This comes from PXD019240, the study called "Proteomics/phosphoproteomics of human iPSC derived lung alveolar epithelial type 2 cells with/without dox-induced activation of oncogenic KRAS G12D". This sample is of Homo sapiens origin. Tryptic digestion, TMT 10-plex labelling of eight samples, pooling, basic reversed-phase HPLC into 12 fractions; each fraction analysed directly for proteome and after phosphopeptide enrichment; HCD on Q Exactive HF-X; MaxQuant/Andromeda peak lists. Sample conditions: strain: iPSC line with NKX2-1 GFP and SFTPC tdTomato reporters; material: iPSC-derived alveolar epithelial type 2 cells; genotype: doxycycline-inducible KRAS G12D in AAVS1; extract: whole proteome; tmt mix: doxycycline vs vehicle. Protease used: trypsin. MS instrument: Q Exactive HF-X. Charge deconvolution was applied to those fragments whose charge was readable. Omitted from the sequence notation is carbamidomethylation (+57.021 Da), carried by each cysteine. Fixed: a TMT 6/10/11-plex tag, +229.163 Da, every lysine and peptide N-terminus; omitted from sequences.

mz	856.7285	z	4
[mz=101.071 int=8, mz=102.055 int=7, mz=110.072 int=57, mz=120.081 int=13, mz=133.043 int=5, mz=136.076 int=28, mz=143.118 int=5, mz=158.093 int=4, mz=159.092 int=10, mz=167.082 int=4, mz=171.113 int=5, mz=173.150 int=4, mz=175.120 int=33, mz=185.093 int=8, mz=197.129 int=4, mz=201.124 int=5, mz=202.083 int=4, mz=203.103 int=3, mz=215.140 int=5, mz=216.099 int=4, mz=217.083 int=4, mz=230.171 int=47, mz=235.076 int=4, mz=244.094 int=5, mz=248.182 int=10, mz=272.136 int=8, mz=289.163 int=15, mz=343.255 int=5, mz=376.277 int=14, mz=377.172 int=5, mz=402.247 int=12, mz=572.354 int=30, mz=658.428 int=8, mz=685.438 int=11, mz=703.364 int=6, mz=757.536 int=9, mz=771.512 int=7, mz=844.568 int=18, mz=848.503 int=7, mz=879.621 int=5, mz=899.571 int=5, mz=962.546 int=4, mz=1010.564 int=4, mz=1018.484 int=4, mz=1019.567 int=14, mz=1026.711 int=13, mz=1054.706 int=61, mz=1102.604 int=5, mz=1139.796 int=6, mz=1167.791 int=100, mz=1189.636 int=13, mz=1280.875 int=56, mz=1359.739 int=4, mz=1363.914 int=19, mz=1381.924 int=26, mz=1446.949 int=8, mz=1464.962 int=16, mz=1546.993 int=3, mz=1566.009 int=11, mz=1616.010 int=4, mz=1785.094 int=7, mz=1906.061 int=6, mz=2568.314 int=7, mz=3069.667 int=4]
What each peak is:
  102.06 imm(E)
  136.08 imm(Y)
  143.12 AV-CO internal
  158.09 y1-NH3
  167.08 SP-H2O internal
  171.11 AV internal
  175.12 y1
  185.09 SP internal
  197.13 LT-H2O internal
  201.12 LS internal
  202.08 NS internal
  203.10 TT internal
  215.14 LT internal
  216.10 TN internal
  217.08 SE internal
  230.17 cleaved tag
  235.08 SM(ox) internal
  272.14 y2-NH3
  289.16 y2
  402.25 y3
  572.35 y5
  685.44 y6
  703.36 y13-H2O^2+
  757.54 b3
  844.57 b4
  848.50 y7
  962.55 y8
  1019.57 y9
  1026.71 a6
  1054.71 b6
  1102.60 y10-CH4SO
  1139.80 a7
  1167.79 b7
  1189.64 y11-CH4SO
  1280.88 b8
  1359.74 y13-CH4SO
  1363.91 b9-H2O
  1381.92 b9
  1464.96 b10-H2O
  1566.01 b11-H2O
  1785.09 b13
Proposed peptides:
  KAVSPLLLTTTNSSEGLSM(ox)GNYIGLINR [almost certain]
Backbone bonds with an ion: 15 of 27 | Protein: Interferon-induced, double-stranded RNA-activated protein kinase (EIF2AK2, P19525) | Species: Homo sapiens | Precursor neutral mass: 3422.885 Da